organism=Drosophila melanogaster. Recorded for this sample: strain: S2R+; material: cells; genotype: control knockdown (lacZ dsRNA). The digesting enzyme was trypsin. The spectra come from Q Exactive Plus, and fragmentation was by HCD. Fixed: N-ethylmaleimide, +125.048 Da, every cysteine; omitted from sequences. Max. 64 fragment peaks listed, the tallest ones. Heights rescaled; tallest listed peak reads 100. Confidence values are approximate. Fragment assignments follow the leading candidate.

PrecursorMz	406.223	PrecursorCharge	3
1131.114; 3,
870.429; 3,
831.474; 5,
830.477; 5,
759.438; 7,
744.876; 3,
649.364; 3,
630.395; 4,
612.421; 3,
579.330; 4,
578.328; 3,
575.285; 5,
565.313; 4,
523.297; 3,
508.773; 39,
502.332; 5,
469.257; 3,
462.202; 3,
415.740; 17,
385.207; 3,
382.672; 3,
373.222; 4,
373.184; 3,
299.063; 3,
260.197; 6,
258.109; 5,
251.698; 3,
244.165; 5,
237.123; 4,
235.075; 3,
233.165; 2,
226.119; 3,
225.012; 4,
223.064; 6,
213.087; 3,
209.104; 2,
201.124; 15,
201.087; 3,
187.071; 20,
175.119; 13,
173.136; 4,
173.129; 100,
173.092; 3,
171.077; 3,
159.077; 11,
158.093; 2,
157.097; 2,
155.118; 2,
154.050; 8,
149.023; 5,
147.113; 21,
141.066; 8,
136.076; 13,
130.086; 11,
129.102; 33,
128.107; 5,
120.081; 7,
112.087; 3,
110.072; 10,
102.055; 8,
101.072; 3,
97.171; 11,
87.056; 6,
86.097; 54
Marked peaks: 86.097 immonium L/I, 87.056 immonium N, 101.072 immonium Q, 102.055 immonium E, 129.102 y1-H2O+, 130.086 y1-NH3+, 147.113 y1+, 159.077 int GE-CO, 173.092 int EA-CO, 173.129 a2+, 187.071 int GE, 201.087 int EA, 201.124 b2+, 258.109 int EQ, 260.197 y2+, 415.740 y7++, 502.332 y4+, 508.773 y9++, 565.313 y10++, 630.395 y5+, 759.438 y6+, 830.477 y7+
Suggested sequence: SLGEAEQNKLK
Probability correct: 99%
Modifications: none
Formula: C51H89N15O19
Calculated monoisotopic mass: 1215.6459 Da
Measured neutral mass: 1215.647 Da
Stretches of unproven order: G3-E4, N8-K9